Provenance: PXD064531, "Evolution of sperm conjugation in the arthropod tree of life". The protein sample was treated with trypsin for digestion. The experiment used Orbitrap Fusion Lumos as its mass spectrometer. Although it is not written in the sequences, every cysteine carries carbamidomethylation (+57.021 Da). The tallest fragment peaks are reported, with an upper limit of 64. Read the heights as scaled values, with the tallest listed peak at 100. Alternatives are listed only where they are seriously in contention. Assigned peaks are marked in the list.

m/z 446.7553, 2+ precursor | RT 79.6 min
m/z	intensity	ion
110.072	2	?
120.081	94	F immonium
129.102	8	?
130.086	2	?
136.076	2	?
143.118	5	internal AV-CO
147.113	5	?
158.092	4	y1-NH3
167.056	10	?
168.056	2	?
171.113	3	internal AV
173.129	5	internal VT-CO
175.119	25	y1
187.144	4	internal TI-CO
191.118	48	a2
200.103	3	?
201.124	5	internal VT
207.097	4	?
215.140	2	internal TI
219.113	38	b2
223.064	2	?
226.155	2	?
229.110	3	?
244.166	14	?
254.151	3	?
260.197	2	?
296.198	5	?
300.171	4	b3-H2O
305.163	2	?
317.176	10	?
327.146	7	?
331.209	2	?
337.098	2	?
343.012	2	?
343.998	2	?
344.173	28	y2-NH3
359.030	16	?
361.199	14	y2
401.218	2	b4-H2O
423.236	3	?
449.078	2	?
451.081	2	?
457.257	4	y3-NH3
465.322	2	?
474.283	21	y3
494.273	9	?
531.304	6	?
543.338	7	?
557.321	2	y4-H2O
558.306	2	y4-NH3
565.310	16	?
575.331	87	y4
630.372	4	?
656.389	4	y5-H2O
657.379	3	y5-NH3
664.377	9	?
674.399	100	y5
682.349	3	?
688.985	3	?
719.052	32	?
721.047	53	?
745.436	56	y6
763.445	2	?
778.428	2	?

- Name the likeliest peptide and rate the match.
  - FAVTIWR (99%)
Likely co-fragmented peptide: GDMAGAAVVAATFR (3+), giving 423.236 y3, 494.273 y4, 565.310 y5, 664.377 y6, 763.445 y7